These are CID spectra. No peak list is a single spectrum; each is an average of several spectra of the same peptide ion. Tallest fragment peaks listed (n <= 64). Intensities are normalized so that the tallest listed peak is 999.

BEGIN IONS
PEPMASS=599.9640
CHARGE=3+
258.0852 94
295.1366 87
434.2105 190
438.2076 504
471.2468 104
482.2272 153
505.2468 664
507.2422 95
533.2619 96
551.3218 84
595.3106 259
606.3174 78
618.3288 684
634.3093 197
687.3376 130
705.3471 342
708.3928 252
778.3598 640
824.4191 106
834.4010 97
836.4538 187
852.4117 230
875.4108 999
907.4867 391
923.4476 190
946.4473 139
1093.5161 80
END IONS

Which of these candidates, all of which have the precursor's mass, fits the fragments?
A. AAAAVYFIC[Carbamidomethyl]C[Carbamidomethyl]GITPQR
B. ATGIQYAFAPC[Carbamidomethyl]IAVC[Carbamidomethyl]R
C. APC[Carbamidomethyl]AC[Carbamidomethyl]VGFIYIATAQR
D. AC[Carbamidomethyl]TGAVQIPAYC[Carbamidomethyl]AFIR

B, sequence ATGIQYAFAPC[Carbamidomethyl]IAVC[Carbamidomethyl]R. Matched b and y fragment ions: 0 for A, 13 for B, 0 for C and 0 for D.

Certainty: very strong, 99%
Fragment assignments: y7 = 875.4108, y5 = 618.3288, y4 = 505.2468, y6 = 778.3598, y7^2 = 438.2076, b7 = 705.3471, b8 = 852.4117, b6 = 634.3093, b9 = 923.4476, y3 = 434.2105, y8 = 946.4473, b7-H2O = 687.3376, a8 = 824.4191, b5 = 471.2468, b8-H2O = 834.4010, int(PC[Carbamidomethyl]) = 258.0852, y9 = 1093.5161, a6 = 606.3174